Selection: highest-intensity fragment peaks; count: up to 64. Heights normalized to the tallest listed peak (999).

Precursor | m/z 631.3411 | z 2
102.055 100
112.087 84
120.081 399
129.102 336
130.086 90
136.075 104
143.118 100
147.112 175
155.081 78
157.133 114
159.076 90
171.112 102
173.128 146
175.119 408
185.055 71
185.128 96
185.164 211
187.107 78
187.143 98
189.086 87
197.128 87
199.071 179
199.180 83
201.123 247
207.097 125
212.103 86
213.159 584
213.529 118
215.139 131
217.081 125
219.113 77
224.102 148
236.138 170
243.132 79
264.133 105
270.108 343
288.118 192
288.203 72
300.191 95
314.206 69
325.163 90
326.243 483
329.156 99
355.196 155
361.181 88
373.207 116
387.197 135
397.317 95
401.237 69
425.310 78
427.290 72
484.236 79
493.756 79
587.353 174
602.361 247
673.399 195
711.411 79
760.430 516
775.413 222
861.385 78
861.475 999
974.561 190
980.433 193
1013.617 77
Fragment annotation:
- y1 +R, 175.12
- y6, 602.36
- y7 +A, 673.40
- y8 +S, 760.43
- y9 +T, 861.48
- y10 +I, 974.56
- b2 +ES, 217.08
- b3 +A, 288.12
- b2-H2O, 199.07
- b3-H2O, 270.11
- b5-H2O, 484.24
- a1, 102.06
- a2, 189.09
- int(SLV), 300.19
- int(SAIT), 373.21
- imm R-NH3, 112.09
Proposed sequence: ESAITSAGASLVR
Assignment confidence: firm
Bond coverage: 7 of 12
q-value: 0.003
Protein: Hemicentin-1 (HMCN1, A0A2B4SKM3)
Location: 758-770
Neutral mass: 1260.668 Da
Peptide ends: one end was not made by the enzyme
Residues the ladder does not order: E1-S2, G8-V12

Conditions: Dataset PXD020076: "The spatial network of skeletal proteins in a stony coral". Taxonomy: Stylophora pistillata. Recorded for this sample: material: skeleton (cleaned skeletal powder); treatment: BS3 cross-linking; extract: EDTA-insoluble skeletal organic matrix. Digestion protease: trypsin. Instrument used: Q Exactive HF.